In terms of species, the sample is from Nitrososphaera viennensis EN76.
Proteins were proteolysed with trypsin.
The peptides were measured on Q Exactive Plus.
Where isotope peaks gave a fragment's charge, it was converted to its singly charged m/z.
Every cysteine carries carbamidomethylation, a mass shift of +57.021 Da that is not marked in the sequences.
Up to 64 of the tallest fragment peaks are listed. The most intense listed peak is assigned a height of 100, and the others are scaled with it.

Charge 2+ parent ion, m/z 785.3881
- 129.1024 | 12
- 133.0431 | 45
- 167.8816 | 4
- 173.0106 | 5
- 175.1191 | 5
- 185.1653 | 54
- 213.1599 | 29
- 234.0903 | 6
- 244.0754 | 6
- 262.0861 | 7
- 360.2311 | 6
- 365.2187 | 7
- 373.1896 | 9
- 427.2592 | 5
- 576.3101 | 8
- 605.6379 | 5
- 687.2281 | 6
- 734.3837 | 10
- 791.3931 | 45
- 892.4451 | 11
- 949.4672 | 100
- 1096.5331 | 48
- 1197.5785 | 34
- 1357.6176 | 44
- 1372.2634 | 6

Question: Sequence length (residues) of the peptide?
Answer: Length: 16 residues.

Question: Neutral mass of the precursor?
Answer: The expression (m/z − 1.00728) × 2 evaluates to 1568.762 Da.

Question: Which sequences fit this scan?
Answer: IVCTFGTGGTSGGLSR 99%

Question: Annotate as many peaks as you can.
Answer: 133.0431 -> C(cam) immonium, 175.1191 -> y1, 185.1653 -> a2, 213.1599 -> b2, 234.0903 -> internal-CT-CO, 244.0754 -> internal-CT-H2O, 262.0861 -> internal-CT, 373.1896 -> b3, 576.3101 -> y6, 734.3837 -> y8, 791.3931 -> y9, 892.4451 -> y10, 949.4672 -> y11, 1096.5331 -> y12, 1197.5785 -> y13, 1357.6176 -> y14

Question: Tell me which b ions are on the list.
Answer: b2 and b3.

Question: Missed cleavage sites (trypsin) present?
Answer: No missed cleavages.

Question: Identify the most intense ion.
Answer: The ion y11 accounts for m/z 949.4672: the last 11 residues (GTGGTSGGLSR), charge 1+.